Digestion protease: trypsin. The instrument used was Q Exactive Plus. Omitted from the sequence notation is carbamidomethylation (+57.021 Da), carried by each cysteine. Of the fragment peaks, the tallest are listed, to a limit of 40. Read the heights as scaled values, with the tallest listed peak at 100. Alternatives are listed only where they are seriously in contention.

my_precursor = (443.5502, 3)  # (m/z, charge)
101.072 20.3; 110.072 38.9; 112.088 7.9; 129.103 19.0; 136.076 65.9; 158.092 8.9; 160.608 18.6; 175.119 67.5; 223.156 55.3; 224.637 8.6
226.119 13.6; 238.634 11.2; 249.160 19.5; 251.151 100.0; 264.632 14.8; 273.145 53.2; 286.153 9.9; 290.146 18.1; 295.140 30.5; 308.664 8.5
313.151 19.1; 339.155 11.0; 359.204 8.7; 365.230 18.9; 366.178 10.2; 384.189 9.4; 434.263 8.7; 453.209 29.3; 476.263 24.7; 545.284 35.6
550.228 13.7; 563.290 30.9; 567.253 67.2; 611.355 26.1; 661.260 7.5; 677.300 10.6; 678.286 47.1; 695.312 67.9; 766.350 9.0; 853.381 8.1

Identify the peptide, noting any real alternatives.
HIPQSAQNYDR
How sure: 99%

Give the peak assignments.
175.119 = y1, 290.146 = y2, 453.209 = y3, 567.253 = y4, 695.312 = y5, 766.350 = y6, 853.381 = y7, 251.151 = b2, 476.263 = b4, 238.634 = b4 2+, 563.290 = b5, 158.092 = y1-NH3, 550.228 = y4-NH3, 677.300 = y5-H2O, 678.286 = y5-NH3, 339.155 = y5-H2O 2+, 545.284 = b5-H2O, 273.145 = b5-H2O 2+, 308.664 = b6-H2O 2+, 223.156 = a2, 226.119 = int PQ, 295.140 = int PQS-H2O, 313.151 = int PQS, 384.189 = int PQSA, 101.072 = Imm-Q, 110.072 = Imm-H, 112.088 = Imm-R-NH3, 136.076 = Imm-Y

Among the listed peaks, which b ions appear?
b2, b4 and b5.

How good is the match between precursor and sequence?
From the calculated m/z, 443.5496, an error of +1.4 ppm follows.

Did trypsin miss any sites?
No, none.

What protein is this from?
Osmiophilic body protein G377 (PF3D7_1250100, Q8I4T3), residues 2997 to 3007.